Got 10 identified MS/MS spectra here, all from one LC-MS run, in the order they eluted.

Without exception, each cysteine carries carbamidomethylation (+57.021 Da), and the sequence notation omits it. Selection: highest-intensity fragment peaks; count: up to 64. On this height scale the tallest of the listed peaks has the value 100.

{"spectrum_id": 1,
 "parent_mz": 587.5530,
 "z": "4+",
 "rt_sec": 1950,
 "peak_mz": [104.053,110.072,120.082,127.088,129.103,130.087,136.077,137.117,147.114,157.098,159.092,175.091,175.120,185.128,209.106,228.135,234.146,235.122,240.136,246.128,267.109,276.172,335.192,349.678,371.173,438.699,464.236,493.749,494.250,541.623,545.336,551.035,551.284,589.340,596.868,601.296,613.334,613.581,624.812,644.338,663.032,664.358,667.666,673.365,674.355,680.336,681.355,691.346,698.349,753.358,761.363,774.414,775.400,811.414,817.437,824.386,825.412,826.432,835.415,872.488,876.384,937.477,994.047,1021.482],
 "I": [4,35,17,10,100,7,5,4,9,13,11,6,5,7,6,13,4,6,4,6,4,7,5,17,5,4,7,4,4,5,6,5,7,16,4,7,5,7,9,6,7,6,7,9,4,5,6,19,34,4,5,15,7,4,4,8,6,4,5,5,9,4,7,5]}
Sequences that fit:
  FKAHDKVCIGAVWHPHETSK (very strong, 99%)
Modifications: only the fixed ones
Intensity explained: 55%
Observed mass: 2346.183 Da
Residues the ladder does not order: F1-K2, H4-V7, G10-V12
Peak labels:
y1: 147.114
y2: 234.146
y3: 335.192
y4: 464.236
y5: 601.296
y6: 698.349
y6++: 349.678
y7: 835.415
y8: 1021.482
y11++: 624.812
y12++: 681.355
y13++: 761.363
y17+++: 667.666
y18+++: 691.346
b2: 276.172
b8++: 493.749
y1-H2O: 129.103
y1-NH3: 130.087
y6-H2O: 680.336
internal GAV: 228.135
internal AVWH: 494.250
Imm-H: 110.072
Imm-F: 120.082

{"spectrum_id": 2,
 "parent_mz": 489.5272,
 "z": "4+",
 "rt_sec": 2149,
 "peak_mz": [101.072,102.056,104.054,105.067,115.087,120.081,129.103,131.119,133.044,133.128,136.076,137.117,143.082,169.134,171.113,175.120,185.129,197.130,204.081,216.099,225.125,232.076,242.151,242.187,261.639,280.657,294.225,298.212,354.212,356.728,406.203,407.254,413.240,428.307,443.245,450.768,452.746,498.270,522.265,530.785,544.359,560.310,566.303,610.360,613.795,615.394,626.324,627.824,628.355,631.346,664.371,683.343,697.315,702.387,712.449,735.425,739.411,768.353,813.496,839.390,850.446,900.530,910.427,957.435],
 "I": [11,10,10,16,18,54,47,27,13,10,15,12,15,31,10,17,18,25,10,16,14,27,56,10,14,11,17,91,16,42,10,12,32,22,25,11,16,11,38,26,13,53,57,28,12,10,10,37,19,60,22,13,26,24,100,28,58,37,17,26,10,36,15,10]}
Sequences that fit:
  LKTPSTPVACSTPAQLKR (very strong, 99%)
Modifications: only the fixed ones
Intensity explained: 29%
Observed mass: 1954.080 Da
Residues the ladder does not order: L1-K2, T3-T6, P7-V8, Q15-K17
Peak labels:
y1: 175.120
y4: 544.359
y5: 615.394
y6: 712.449
y6++: 356.728
y7: 813.496
y7++: 407.254
y8: 900.530
y8++: 450.768
y9++: 530.785
y10++: 566.303
y12++: 664.371
y12+++: 443.245
b2: 242.187
b6-H2O: 610.360
b7-H2O++: 354.212
Imm-Q: 101.072
Imm-C(cam): 133.044

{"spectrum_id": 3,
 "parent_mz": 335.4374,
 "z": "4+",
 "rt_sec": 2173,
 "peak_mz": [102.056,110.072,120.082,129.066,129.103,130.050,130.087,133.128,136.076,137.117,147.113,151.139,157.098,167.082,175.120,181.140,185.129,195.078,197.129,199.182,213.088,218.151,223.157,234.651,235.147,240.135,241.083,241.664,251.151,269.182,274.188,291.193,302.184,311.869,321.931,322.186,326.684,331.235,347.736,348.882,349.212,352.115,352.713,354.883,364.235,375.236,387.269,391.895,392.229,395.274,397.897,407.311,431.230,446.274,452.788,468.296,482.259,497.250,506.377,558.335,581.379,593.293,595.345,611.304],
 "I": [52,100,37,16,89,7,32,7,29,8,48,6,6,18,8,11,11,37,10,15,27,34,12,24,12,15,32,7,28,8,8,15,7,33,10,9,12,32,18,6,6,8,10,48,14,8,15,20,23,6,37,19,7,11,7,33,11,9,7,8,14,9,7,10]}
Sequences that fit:
  EEEEKLLHLAK (strong, 90%)
Modifications: none
Intensity explained: 44%
Observed mass: 1337.720 Da
Residues the ladder does not order: E1-K5
Peak labels:
y1: 147.113
y2: 218.151
y3: 331.235
y4: 468.296
y4++: 234.651
y5: 581.379
y5++: 291.193
y6++: 347.736
y1-H2O: 129.103
y1-NH3: 130.087
b2-H2O: 241.083
a1: 102.056
internal HLA: 322.186
internal LLH: 364.235
Imm-H: 110.072

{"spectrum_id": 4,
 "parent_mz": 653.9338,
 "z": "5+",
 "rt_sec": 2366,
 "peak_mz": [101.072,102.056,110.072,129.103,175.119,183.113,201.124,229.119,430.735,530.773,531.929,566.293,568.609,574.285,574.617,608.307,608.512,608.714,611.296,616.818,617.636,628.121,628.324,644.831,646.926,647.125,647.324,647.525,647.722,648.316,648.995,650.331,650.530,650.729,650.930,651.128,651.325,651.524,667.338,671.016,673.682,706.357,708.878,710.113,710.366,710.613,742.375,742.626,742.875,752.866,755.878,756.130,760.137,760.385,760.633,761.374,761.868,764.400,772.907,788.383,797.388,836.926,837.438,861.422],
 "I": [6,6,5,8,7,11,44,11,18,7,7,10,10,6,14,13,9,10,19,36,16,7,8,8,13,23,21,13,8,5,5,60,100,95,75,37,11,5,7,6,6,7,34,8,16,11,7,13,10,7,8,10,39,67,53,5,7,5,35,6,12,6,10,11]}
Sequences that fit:
  EVAEKQEATRQDHAQQLATAAEEREASLR (strong, 90%)
Modifications: none
Intensity explained: 59%
Observed mass: 3264.633 Da
Residues the ladder does not order: A3-H13, L17-A18, A21-E22, E23-L28
Peak labels:
y1: 175.119
y7++: 430.735
y9++: 530.773
y10++: 566.293
y11++: 616.818
y13++: 708.878
y14++: 772.907
y28^5: 628.121
b2: 229.119
b13++: 761.868
b14++: 797.388
b14+++: 531.929
b15++: 861.422
b15+++: 574.617
y11-NH3++: 608.307
y14-NH3++: 764.400
b6-H2O: 667.338
b13-H2O++: 752.866
b14-H2O++: 788.383
a1: 102.056
a2: 201.124
precursor-H2O^5: 650.331
precursor-NH3^5: 650.530
Imm-Q: 101.072
Imm-H: 110.072
y28^5 isotope: 628.324
precursor-NH3^5 isotope: 650.729
precursor-NH3^5 2nd isotope: 650.930
precursor-NH3^5 3rd isotope: 651.128

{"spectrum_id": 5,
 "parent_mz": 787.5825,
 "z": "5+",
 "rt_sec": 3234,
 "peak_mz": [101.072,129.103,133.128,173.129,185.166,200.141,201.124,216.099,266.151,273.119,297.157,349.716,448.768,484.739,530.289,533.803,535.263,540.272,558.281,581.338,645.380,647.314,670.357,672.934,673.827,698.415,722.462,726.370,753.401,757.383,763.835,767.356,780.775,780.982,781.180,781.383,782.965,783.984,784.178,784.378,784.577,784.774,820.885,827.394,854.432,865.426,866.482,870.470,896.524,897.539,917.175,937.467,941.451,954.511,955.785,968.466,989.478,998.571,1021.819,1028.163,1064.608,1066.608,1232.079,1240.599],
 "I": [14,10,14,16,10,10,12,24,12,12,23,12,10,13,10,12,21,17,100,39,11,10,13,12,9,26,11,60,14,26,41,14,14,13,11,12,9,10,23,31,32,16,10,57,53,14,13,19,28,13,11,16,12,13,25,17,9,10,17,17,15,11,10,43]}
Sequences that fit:
  RGWGTPAQNTGTNLPSVEWNKLPSNQHSNDSANGNGK (strong, 90%)
Modifications: none
Intensity explained: 56%
Observed mass: 3932.876 Da
Residues the ladder does not order: R1-T5, P6-A7, G11-L14, P15-W19, N20-L22, P23-D30, S31-K37
Peak labels:
y7: 647.314
y15++: 763.835
y18++: 941.451
y23++: 1240.599
y23+++: 827.394
y27+++: 955.785
y28+++: 989.478
b5: 558.281
b7: 726.370
b8: 854.432
b9: 968.466
b9++: 484.739
b10++: 535.263
y1-H2O: 129.103
y23-NH3++: 1232.079
b5-H2O: 540.272
a5: 530.289
precursor-H2O^5: 783.984
precursor-NH3^5: 784.178
internal NT: 216.099
internal NTG: 273.119
internal PAQ: 297.157
Imm-Q: 101.072
precursor-NH3^5 isotope: 784.378
precursor-NH3^5 2nd isotope: 784.577
precursor-NH3^5 3rd isotope: 784.774

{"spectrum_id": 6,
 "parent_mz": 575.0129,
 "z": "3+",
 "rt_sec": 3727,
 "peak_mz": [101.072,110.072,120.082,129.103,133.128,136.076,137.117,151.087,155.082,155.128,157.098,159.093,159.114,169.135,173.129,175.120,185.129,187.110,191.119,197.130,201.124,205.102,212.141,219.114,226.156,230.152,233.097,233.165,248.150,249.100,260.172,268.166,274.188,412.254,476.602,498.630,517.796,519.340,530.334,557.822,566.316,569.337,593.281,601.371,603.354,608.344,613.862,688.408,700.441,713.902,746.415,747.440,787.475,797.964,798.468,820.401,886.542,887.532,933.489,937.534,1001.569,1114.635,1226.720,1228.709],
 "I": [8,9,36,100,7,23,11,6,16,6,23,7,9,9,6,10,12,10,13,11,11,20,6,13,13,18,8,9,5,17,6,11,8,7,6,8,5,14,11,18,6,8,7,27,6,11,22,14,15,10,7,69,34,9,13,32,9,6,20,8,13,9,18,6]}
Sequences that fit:
  KTPGLPKDVSVAELLR (very strong, 99%)
Modifications: none
Intensity explained: 34%
Observed mass: 1722.017 Da
Residues the ladder does not order: P3-L5, P6-K7, E13-L15
Peak labels:
y1: 175.120
y4: 530.334
y5: 601.371
y6: 700.441
y7: 787.475
y8: 886.542
y9: 1001.569
y11: 1226.720
y11++: 613.862
y14++: 747.440
y14+++: 498.630
y15++: 797.964
b2: 230.152
b2-H2O: 212.141
precursor-NH3+++: 569.337
internal PGL: 268.166
internal PGLPKD: 608.344
y15++ isotope: 798.468

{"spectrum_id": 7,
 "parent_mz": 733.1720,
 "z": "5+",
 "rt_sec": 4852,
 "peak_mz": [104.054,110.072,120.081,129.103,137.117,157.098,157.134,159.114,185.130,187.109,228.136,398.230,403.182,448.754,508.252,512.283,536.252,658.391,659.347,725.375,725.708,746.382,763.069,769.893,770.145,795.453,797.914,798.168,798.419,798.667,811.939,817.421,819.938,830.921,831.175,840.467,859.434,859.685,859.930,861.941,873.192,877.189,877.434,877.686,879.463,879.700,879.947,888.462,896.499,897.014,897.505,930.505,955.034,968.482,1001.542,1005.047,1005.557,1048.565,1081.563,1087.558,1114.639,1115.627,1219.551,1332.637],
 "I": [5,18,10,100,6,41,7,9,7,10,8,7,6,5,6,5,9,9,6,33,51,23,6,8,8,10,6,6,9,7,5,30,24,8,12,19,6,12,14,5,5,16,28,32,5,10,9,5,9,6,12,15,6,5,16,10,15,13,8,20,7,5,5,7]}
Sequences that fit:
  GVADMLERECTLLPETAHPDAAFQLTHAAQQLK (strong, 90%)
Modifications: only the fixed ones
Intensity explained: 45%
Observed mass: 3660.824 Da
Residues the ladder does not order: G1-V2, D4-L12, P14-A17, P19-L25, A28-K33
Peak labels:
y6: 658.391
y7: 795.453
y7++: 398.230
y8: 896.499
y8++: 448.754
y15++: 819.938
y16++: 888.462
y20++: 1087.558
y20+++: 725.375
y21+++: 763.069
b2: 157.098
b3: 228.136
y16-NH3++: 879.947
a2: 129.103
internal PETAH: 536.252
Imm-M: 104.054
Imm-H: 110.072
Imm-F: 120.081
y20+++ isotope: 725.708

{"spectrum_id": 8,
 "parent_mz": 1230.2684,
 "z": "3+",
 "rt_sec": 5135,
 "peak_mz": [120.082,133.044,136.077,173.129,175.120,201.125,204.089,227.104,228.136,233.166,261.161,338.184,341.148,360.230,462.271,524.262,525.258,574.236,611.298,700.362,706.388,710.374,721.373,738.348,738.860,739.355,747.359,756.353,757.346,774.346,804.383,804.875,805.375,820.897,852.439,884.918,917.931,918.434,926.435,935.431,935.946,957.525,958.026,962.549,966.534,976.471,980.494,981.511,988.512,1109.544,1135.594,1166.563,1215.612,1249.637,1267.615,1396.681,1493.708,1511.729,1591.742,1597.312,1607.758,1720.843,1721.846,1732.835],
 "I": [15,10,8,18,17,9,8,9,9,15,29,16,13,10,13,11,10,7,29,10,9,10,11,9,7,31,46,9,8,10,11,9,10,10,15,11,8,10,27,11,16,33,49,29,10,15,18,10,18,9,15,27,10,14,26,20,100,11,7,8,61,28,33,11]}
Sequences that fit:
  LFVQDEKGAFNFDQETVINPETGEQIQSWYR (very strong, 99%)
Modifications: none
Intensity explained: 69%
Observed mass: 3687.783 Da
Residues the ladder does not order: L1-F2, Q4-A9, Q14-E15, P20-E21
Peak labels:
y1: 175.120
y2: 338.184
y3: 524.262
y4: 611.298
y5: 739.355
y6: 852.439
y7: 980.494
y8: 1109.544
y9: 1166.563
y10: 1267.615
y12: 1493.708
y12++: 747.359
y13: 1607.758
y13++: 804.383
y14: 1720.843
b2: 261.161
b3: 360.230
b9: 988.512
b10: 1135.594
b11: 1249.637
b12: 1396.681
b13: 1511.729
b15++: 884.918
b16++: 935.431
y12-H2O++: 738.348
b16-H2O++: 926.435
b17-NH3++: 976.471
a2: 233.166
internal TV-CO: 173.129
internal TV: 201.125
internal PE: 227.104
internal VQ: 228.136
internal NPE: 341.148
Imm-F: 120.082
Imm-Y: 136.077
y14 isotope: 1721.846

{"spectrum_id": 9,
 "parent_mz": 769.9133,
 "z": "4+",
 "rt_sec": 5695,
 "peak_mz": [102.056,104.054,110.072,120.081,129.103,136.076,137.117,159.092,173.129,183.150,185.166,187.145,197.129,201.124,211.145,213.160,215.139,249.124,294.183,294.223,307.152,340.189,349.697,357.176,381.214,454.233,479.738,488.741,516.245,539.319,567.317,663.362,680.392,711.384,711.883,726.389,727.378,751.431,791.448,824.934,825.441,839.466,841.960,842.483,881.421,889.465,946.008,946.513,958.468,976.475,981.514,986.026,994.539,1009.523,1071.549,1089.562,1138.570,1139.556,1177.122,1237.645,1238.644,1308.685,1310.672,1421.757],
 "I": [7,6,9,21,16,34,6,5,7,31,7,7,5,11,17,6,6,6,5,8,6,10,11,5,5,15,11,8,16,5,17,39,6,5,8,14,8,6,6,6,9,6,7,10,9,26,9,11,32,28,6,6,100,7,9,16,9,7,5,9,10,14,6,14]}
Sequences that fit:
  SKGDQPLYSIPIENILAVEKLEEESFK (very strong, 99%)
Modifications: none
Intensity explained: 80%
Observed mass: 3075.624 Da
Residues the ladder does not order: S1-Q5, Y8-S9, N14-I15, L21-E24, F26-K27
Peak labels:
y2: 294.183
y3: 381.214
y7: 881.421
y8: 1009.523
y9: 1138.570
y10: 1237.645
y11: 1308.685
y12: 1421.757
y12++: 711.384
y14++: 824.934
y15++: 889.465
y16++: 946.008
y17++: 994.539
y17+++: 663.362
b5: 516.245
b6++: 307.152
b7: 726.389
b9: 976.475
b9++: 488.741
b10: 1089.562
y1-H2O: 129.103
y17-NH3++: 986.026
b9-H2O: 958.468
b9-H2O++: 479.738
b10-H2O: 1071.549
internal SI-CO: 173.129
internal PL-CO: 183.150
internal SI: 201.124
internal PL: 211.145
internal PIE: 340.189
internal IEN: 357.176
internal DQPL: 454.233
internal PIENI: 567.317
Imm-E: 102.056
Imm-F: 120.081
Imm-Y: 136.076
y12++ isotope: 711.883
y14++ isotope: 825.441
y16++ isotope: 946.513
y10 isotope: 1238.644

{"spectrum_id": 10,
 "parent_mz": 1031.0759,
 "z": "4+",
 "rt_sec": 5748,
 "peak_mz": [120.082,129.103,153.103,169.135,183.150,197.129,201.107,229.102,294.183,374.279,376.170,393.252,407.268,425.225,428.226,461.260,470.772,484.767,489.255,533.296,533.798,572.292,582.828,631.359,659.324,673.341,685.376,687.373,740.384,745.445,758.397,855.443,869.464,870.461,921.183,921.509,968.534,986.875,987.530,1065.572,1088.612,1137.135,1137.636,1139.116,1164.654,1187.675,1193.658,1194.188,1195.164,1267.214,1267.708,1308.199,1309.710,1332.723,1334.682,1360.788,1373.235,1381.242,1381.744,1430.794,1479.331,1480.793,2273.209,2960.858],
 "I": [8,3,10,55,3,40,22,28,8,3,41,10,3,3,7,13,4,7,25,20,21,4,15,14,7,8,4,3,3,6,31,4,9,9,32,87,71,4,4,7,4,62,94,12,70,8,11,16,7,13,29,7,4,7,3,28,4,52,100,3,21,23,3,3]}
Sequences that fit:
  VPVPFSMPIPVPVPMFLPTTLESTDKIVETIEELKVK (strong, 85%)
Modifications: none
Intensity explained: 82%
Observed mass: 4120.274 Da
Residues the ladder does not order: V1-P2, V3-P4, F5-M7, P18-I27, E29-I31, E32-L34, K35-K37
Peak labels:
y3: 374.279
y6: 745.445
y9: 1088.612
y10: 1187.675
y20: 2273.209
y20++: 1137.135
y21++: 1193.658
y22++: 1267.214
y23++: 1332.723
y24++: 1381.242
y24+++: 921.183
y25++: 1430.794
y26++: 1479.331
b2: 197.129
b4: 393.252
b7: 758.397
b8: 855.443
b9: 968.534
b10: 1065.572
b11: 1164.654
b13: 1360.788
y1-H2O: 129.103
b7-H2O: 740.384
a2: 169.135
internal MP-CO: 201.107
internal MP: 229.102
internal PVP: 294.183
internal PMF: 376.170
internal PIPV: 407.268
internal PVPM: 425.225
internal PMFL: 489.255
internal PVPMF: 572.292
internal PVPFSM: 659.324
internal PFSMPI: 673.341
internal PVPMFL: 685.376
Imm-F: 120.082
y24+++ isotope: 921.509
y20++ isotope: 1137.636
y22++ isotope: 1267.708
y24++ isotope: 1381.744

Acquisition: The sample was obtained from Homo sapiens. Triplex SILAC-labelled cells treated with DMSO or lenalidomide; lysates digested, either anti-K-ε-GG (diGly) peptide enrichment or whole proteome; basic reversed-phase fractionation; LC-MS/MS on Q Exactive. Proteins were cut into peptides with trypsin. Frag. method: HCD.